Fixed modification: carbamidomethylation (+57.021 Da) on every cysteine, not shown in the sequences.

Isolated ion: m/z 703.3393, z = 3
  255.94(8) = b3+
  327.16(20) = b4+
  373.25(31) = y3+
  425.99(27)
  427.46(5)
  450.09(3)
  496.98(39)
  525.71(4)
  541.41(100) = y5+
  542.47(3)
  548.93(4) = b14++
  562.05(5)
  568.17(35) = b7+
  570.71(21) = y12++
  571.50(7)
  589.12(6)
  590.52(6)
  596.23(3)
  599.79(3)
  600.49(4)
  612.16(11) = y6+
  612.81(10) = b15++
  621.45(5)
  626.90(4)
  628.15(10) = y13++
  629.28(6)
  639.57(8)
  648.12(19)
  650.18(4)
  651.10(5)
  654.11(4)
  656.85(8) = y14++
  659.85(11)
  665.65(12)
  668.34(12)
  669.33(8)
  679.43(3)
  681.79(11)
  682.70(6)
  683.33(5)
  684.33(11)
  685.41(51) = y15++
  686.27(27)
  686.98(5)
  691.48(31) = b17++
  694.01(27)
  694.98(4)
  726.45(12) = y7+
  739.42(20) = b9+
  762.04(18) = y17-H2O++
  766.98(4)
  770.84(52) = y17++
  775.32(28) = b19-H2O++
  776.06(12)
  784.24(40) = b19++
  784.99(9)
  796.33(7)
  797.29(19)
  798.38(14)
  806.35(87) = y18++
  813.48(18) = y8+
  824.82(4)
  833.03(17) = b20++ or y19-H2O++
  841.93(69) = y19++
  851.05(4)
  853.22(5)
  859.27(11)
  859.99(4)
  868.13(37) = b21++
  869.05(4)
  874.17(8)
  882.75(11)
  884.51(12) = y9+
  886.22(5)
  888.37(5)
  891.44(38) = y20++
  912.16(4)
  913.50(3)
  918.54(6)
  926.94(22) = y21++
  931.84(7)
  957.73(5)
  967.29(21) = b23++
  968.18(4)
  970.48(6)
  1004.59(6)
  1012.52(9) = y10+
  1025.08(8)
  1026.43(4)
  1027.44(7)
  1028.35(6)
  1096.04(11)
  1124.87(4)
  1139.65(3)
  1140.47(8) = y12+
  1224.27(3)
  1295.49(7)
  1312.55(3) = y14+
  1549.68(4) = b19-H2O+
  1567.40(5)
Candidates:
#1 [Acetyl]-AAAAVAANGGGDGAQASNAPAPTR | 99%
PTMs: acetylation on the N-terminus
Formula: C85H138N30O33
Precursor mass error: -3.9 ppm
Intensity explained: 61%
Cleavages seen: 17 of 23
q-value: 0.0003
Source protein: Pyrophosphate--fructose 6-phosphate 1-phosphotransferase subunit beta (PFP-BETA, A3BA88)
Species: Oryza sativa
Observed mass: 2106.996 Da
Residues whose order the peaks leave open: A1-A3, N8-G9, G13-A14, P20-A21, P22-T23

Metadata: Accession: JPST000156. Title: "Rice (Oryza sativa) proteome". Source organism: Oryza sativa. Digestion of the proteins employed trypsin. Spectra from LTQ Orbitrap. The fragment scans are low resolution (about ±0.5 m/z).